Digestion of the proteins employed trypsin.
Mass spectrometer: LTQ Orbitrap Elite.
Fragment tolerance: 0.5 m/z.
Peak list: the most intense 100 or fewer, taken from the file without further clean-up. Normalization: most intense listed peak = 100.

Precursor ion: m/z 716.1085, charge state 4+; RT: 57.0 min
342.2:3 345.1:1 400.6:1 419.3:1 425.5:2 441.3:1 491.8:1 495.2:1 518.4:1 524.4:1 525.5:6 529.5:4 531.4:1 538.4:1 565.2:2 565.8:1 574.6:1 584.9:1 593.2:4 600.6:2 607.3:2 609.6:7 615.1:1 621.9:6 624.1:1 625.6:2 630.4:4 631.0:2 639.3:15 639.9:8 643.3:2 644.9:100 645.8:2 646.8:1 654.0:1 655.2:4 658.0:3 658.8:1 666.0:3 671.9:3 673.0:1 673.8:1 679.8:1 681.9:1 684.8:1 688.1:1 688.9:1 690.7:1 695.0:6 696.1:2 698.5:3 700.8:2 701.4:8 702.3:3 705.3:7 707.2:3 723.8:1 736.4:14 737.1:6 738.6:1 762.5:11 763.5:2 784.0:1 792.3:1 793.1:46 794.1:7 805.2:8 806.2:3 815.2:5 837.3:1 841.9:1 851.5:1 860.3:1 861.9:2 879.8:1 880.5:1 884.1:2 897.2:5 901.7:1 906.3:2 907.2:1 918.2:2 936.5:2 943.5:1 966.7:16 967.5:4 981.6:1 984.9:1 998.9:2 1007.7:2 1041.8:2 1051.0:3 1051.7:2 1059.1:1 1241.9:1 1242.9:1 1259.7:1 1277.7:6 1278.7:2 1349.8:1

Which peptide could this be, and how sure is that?
THRGPNSVVLSC[Carbamidomethyl]YLPEDSSPFVMLR
Estimated probability: 0.99
Competing matches: n/a

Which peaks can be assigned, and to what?
762.5 is y6+, 1051.7 is y9+, 1277.7 is y11+, 639.3 is y11++, 736.4 is b13++, 793.1 is b14++, 763.5 is y6+ M+1, 1278.7 is y11+ M+1